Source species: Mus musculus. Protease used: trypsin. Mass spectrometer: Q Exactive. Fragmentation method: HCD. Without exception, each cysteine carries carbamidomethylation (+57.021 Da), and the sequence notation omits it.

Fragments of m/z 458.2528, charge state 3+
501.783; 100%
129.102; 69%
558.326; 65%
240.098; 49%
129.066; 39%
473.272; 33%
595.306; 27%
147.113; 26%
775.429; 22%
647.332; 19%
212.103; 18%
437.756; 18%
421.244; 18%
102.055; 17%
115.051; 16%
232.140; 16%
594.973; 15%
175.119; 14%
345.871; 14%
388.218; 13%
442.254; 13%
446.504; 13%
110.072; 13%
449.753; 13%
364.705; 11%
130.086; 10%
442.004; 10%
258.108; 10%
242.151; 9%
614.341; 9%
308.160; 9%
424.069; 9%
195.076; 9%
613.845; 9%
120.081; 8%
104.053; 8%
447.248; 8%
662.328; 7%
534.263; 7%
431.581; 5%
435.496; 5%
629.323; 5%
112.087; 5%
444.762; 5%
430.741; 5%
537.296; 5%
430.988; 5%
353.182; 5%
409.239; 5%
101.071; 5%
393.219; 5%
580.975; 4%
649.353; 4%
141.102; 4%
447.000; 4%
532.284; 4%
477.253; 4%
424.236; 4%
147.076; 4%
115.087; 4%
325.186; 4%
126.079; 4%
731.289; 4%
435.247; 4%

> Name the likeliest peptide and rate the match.
EQLGAVKEEK[+114.0429]K (confidence 0.99)

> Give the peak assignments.
101.071 Q immonium
102.055 a1
129.066 int(GA)
129.102 y1-H2O
130.086 y1-NH3
147.113 y1
240.098 b2-H2O
242.151 int(QL)
258.108 b2
353.182 b3-H2O
388.218 y5++
437.756 y6++
473.272 y7++
501.783 y8++
558.326 y9++
613.845 y10-NH3++
614.341 y10-NH3++ iso1
629.323 y4-H2O
647.332 y4
775.429 y5

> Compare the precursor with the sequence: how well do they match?
Using the theoretical m/z of 458.2525, one obtains an error of +0.6 ppm.

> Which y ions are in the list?
y1, y4, y5, y6, y7, y8 and y9.

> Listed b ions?
b2.